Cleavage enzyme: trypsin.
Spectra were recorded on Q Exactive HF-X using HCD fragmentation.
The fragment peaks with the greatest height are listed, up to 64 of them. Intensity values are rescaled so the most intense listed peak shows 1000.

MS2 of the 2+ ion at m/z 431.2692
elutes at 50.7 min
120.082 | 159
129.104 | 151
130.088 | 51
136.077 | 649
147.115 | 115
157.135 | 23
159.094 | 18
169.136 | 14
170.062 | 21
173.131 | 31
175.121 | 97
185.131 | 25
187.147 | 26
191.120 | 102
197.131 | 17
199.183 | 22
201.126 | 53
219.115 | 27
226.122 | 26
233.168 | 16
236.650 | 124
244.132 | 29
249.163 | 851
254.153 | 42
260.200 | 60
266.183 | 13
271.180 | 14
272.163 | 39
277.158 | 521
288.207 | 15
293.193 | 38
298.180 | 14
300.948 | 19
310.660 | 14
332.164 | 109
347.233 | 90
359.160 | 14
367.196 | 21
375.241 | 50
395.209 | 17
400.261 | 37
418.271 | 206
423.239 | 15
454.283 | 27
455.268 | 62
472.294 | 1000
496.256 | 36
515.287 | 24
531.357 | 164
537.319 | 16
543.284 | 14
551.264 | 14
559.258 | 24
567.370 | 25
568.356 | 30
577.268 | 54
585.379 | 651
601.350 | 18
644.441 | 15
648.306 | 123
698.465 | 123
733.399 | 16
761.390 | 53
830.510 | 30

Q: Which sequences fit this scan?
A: YLLPSLR
P(correct): 99%
Other contenders: nothing close

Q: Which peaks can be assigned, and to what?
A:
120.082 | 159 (unknown)
129.104 | 151 (unknown)
130.088 | 51 (unknown)
136.077 | 649 (Imm-Y)
147.115 | 115 (unknown)
157.135 | 23 (unknown)
159.094 | 18 (unknown)
169.136 | 14 (unknown)
170.062 | 21 (unknown)
173.131 | 31 (int SL-CO)
175.121 | 97 (y_1)
185.131 | 25 (unknown)
187.147 | 26 (unknown)
191.120 | 102 (unknown)
197.131 | 17 (unknown)
199.183 | 22 (unknown)
201.126 | 53 (int SL)
219.115 | 27 (unknown)
226.122 | 26 (unknown)
233.168 | 16 (unknown)
236.650 | 124 (y_4(2+))
244.132 | 29 (unknown)
249.163 | 851 (a_2)
254.153 | 42 (unknown)
260.200 | 60 (unknown)
266.183 | 13 (unknown)
271.180 | 14 (y_2-NH3)
272.163 | 39 (unknown)
277.158 | 521 (b_2)
288.207 | 15 (y_2)
293.193 | 38 (y_5(2+))
298.180 | 14 (int LPS)
300.948 | 19 (unknown)
310.660 | 14 (unknown)
332.164 | 109 (unknown)
347.233 | 90 (unknown)
359.160 | 14 (unknown)
367.196 | 21 (unknown)
375.241 | 50 (y_3)
395.209 | 17 (unknown)
400.261 | 37 (unknown)
418.271 | 206 (unknown)
423.239 | 15 (unknown)
454.283 | 27 (y_4-H2O)
455.268 | 62 (y_4-NH3)
472.294 | 1000 (y_4)
496.256 | 36 (unknown)
515.287 | 24 (unknown)
531.357 | 164 (unknown)
537.319 | 16 (unknown)
543.284 | 14 (unknown)
551.264 | 14 (unknown)
559.258 | 24 (unknown)
567.370 | 25 (y_5-H2O)
568.356 | 30 (y_5-NH3)
577.268 | 54 (unknown)
585.379 | 651 (y_5)
601.350 | 18 (unknown)
644.441 | 15 (unknown)
648.306 | 123 (unknown)
698.465 | 123 (y_6)
733.399 | 16 (unknown)
761.390 | 53 (unknown)
830.510 | 30 (unknown)
Probable co-eluting peptide: AFDKDAIIASLK, 3+, precursor 431.25. Ions: y_1 (147.115) | b_2 (219.115) | y_2 (260.200) | y_3 (347.233) | y_4 (418.271) | y_5 (531.357) | b_5 (577.268) | y_6 (644.441) | b_6 (648.306) | b_7 (761.390) | y_8 (830.510)